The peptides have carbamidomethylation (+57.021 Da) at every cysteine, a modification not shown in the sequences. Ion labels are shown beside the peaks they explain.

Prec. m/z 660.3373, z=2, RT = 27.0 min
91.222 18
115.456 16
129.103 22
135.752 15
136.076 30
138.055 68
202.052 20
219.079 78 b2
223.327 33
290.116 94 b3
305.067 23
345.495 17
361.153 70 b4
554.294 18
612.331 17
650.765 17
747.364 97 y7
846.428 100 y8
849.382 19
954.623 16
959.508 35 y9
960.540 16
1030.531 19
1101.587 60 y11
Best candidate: AM(+15.99)AAIVAETAEAR
Posterior probability: 0.90
Modified residues: oxidation on M2; Calculated mass: 1318.6551 Da; Precursor error: +3.7 ppm; Intensity explained: 58%; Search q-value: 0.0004; Source protein: Glutamate synthase [NADH] (SMACR_02431, A0A8S8ZNE8)

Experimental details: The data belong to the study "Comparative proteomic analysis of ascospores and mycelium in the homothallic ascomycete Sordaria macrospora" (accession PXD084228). The biological source of the sample is Sordaria macrospora. Conditions of this sample: genotype: wild type; medium: SWG medium. The proteins underwent trypsin digestion. MS instrument: Q Exactive HF | fragmentation: HCD.